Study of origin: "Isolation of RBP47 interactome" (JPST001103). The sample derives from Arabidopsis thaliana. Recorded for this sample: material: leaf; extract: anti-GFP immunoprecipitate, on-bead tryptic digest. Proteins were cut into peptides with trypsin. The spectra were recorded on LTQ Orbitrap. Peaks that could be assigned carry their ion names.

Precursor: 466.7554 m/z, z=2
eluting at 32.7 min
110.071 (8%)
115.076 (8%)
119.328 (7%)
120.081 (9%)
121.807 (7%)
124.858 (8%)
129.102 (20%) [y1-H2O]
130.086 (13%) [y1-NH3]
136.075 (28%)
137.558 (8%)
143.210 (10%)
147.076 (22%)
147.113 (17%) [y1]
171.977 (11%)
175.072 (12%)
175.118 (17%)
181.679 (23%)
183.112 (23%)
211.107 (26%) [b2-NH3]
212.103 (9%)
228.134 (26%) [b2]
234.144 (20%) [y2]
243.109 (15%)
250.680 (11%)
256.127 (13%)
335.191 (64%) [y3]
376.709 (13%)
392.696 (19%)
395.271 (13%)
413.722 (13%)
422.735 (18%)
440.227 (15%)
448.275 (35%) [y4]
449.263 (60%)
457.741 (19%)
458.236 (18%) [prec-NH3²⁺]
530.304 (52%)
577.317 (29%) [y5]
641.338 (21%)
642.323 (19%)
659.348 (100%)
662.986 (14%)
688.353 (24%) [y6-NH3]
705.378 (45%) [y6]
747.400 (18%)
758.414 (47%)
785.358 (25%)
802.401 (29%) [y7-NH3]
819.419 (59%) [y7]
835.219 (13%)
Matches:
#1 LNQEITSK - 0.99
Precursor error: -1.3 ppm
Matched intensity: 37%
Bonds covered: 7 of 7
Precursor neutral mass: 931.496 Da